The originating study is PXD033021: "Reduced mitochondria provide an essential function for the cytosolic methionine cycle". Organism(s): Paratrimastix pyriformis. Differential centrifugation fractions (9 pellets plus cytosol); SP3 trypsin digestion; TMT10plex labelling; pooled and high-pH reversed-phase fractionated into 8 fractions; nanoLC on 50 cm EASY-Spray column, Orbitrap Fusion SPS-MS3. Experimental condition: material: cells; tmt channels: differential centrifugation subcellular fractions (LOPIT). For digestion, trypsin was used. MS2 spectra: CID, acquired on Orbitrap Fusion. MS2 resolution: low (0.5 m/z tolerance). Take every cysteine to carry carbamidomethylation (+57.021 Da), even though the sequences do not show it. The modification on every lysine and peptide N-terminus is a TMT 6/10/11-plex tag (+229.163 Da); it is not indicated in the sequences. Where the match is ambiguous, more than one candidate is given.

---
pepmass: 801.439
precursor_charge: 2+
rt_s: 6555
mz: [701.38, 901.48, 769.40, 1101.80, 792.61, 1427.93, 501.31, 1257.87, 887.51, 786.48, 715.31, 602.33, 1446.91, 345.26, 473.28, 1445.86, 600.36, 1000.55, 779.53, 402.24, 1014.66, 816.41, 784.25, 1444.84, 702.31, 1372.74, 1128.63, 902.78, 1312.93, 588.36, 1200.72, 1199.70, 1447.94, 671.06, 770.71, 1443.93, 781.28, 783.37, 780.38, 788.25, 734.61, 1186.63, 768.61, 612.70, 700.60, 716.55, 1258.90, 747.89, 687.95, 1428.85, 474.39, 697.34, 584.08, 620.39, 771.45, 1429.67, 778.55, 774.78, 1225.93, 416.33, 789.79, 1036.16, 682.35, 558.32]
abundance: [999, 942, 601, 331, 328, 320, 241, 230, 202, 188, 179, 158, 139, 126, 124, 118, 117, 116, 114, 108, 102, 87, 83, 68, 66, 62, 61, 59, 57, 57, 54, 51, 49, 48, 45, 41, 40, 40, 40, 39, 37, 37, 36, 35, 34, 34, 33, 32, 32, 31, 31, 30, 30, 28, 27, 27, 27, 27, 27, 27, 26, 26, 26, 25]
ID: DGVTLADINAIDR (99%)
Explained intensity: 69%
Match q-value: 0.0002
Protein: Serine/threonine-protein phosphatase (PAPYR_3563, A0ABQ8US54)
Residues: 406-418
Organism: Paratrimastix pyriformis
Measured neutral mass: 1600.863 Da
Peaks accounted for: b1 (345.26); b2 (402.24); a3 (473.28); b3 (501.31); y5 (588.36); b4 (602.33); b5-H2O (697.34); y6 (701.38); y6 isotope (702.31); b5 (715.31); b6-H2O (768.61); b6 (786.48); prec-H2O++ (792.61); y7 (816.41); y8 (887.51); b7 (901.48); y9 (1000.55); b8 (1014.66); y10 (1101.80); b9 (1128.63); b10 (1199.70); y11 (1200.72); y12 (1257.87); y12 isotope (1258.90); b12 (1427.93); b12 isotope (1428.85)